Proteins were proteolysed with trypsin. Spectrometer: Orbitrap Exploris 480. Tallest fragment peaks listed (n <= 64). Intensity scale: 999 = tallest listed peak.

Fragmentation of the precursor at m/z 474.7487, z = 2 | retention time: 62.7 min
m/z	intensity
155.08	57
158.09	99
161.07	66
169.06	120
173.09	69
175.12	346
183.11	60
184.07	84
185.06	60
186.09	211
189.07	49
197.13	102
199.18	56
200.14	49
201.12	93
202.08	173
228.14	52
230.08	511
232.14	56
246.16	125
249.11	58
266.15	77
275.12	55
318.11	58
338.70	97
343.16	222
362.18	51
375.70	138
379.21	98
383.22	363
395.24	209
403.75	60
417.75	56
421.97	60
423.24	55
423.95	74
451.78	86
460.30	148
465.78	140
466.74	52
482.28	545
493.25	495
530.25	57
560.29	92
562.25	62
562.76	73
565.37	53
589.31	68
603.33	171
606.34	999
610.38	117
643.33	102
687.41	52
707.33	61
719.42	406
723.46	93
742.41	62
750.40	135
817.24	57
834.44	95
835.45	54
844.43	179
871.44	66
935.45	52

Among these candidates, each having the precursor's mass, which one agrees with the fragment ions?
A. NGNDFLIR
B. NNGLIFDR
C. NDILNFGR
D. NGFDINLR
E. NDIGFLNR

C, sequence NDILNFGR.

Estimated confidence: 99%
Ions assigned:
158.09	y1-NH3
175.12	y1
200.14	internal-LN-CO
202.08	a2
228.14	internal-LN
230.08	b2
232.14	y2
343.16	b3
362.18	y3-NH3
379.21	y3
493.25	y4
589.31	y5-NH3
606.34	y5
719.42	y6